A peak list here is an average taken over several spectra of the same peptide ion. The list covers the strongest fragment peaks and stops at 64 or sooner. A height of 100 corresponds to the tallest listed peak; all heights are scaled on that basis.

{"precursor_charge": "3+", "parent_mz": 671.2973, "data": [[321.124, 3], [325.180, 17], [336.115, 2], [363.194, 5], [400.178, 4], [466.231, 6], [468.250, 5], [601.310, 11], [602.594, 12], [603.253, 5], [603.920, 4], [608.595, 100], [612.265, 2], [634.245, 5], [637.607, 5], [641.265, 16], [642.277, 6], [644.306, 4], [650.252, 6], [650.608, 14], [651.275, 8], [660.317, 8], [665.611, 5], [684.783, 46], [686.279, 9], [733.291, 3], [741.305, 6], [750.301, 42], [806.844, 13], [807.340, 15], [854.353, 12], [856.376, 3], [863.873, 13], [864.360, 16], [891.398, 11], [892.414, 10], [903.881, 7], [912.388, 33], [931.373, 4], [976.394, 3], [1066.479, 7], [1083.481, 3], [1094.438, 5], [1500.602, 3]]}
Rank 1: TSPNLMSSSSESSGHGYGAR (90%)
Molecular formula: C80H126N26O33S
Monoisotopic mass: 2010.8701 Da
Residues whose order the peaks leave open: S8-E11, S12-G14, H15-G16, Y17-R20
Interpreted peaks:
y18^3+: 608.595
y14^2+: 684.783
y15^2+: 750.301
y18^2+: 912.388
int PNL: 325.180
y13^2+: 641.265
y17^2+ isotope: 864.360
y16^2+ isotope: 807.340
y17^2+: 863.873
y16^2+: 806.844
y9: 891.398
y9 isotope: 892.414
y6: 660.317
y18-17^2+: 903.881
y4: 466.231
y15-18^2+: 741.305
y19^3+: 637.607
prec-17^3+: 665.611
b4: 400.178
b6: 644.306

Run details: In terms of species, the sample is from Zea mays. Fragmentation = CID.